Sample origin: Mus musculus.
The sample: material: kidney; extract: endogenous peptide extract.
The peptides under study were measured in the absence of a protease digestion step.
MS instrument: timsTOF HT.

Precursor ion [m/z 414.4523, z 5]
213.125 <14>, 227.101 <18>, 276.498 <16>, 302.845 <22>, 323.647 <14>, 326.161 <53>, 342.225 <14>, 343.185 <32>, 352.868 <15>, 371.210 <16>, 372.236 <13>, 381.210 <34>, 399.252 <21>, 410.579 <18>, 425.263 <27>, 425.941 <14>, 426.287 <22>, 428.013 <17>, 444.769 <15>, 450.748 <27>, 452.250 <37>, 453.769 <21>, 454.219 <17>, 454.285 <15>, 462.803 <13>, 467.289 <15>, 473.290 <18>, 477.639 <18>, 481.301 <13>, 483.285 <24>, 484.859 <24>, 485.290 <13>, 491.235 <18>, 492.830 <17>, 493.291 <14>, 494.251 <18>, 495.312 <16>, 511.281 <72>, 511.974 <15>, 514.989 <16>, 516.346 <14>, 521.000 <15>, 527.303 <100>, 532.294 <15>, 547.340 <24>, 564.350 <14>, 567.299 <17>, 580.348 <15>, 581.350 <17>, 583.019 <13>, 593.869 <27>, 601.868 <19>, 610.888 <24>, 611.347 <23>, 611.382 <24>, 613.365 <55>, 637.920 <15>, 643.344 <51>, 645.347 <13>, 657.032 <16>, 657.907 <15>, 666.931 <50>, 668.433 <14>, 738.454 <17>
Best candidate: WRPAQPLKNRKIKASFK - high, 90%
Formula: C96H158N30O21; Theoretical neutral mass: 2067.2218 Da; Intensity explained: 25%; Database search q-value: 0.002; Protein: Carbonic anhydrase 2 (Ca2, P00920); Protein positions: 244-260; Organism: Mus musculus; Order not shown by the fragments: W1-R2, P3-A4, Q5-P6, L7-I12, S15-K17
Explained peaks: 381.210: y3 | 452.250: y4 | 580.348: y5 | 666.931: y11(2+) | 343.185: b2 | 511.281: b4 | 601.868: y10-NH3(2+) | 326.161: b2-NH3 | 494.251: b4-NH3 | 483.285: a4